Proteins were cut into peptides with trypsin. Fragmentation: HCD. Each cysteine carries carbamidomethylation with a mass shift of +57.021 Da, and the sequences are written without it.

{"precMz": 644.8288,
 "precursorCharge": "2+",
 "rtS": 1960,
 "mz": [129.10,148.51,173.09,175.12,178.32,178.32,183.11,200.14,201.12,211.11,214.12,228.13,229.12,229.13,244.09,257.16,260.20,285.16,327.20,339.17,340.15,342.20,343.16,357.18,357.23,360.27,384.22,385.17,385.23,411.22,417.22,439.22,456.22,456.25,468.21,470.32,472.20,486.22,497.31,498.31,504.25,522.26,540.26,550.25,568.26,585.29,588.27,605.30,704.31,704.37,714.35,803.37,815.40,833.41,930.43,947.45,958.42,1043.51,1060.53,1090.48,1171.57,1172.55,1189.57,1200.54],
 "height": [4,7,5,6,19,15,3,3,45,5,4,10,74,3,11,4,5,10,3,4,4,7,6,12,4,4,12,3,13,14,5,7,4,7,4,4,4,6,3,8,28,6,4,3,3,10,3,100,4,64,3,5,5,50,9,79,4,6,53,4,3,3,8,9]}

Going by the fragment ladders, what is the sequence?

Precursor at m/z 644.8288 and 2+, hence neutral mass 1287.643 Da.

y series, C-terminal end first, starting from the mass of water plus a proton (19.018):
y1 175.12: +156.10 = R
y3 417.22: +242.10 = a gap that may be N + Q (this step gives no order)
y4 504.25: +87.03 = S
y5 605.30: +101.05 = T
y6 704.37: +99.07 = V
y7 833.41: +129.04 = E
y8 947.45: +114.04 = N
y9 1060.53: +113.08 = L/I
y10 1189.57: +129.04 = E
Beyond the last y ion, up to the whole peptide (MH+): 99.08 = V

Stepping through the b ions from the N-terminus, beginning from a proton (1.007):
b2 229.12: +228.11 = a gap that may be D + L/I, or E + V, or M + P (this step gives no order)
b3 342.20: +113.08 = L/I
b4 456.25: +114.05 = N
b5 585.29: +129.04 = E

Result: VELNEVTS[242.10]R, incomplete where a mass is shown. L stands for leucine or isoleucine, which have the same mass.

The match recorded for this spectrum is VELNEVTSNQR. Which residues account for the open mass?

242.10 Da is NQ, whose residues add up to 242.102.
Its calculated mass is 1287.642 Da, and the precursor gives 1287.643.

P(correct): 99%
Fragment annotation: 175.12 y1 | 417.22 y3 | 504.25 y4 | 605.30 y5 | 704.37 y6 | 833.41 y7 | 947.45 y8 | 1060.53 y9 | 1189.57 y10 | 229.12 b2 | 342.20 b3 | 456.25 b4 | 585.29 b5 | 588.27 y5-NH3 | 815.40 y7-H2O | 930.43 y8-NH3 | 1043.51 y9-NH3 | 522.26 y9-NH3++ | 1171.57 y10-H2O | 1172.55 y10-NH3 | 211.11 b2-H2O | 439.22 b4-NH3 | 568.26 b5-NH3 | 201.12 a2 | 200.14 int LN-CO | 228.13 int LN | 244.09 int NE | 339.17 int ELN-H2O | 343.16 int NEV | 357.18 int ELN | 486.22 int ELNE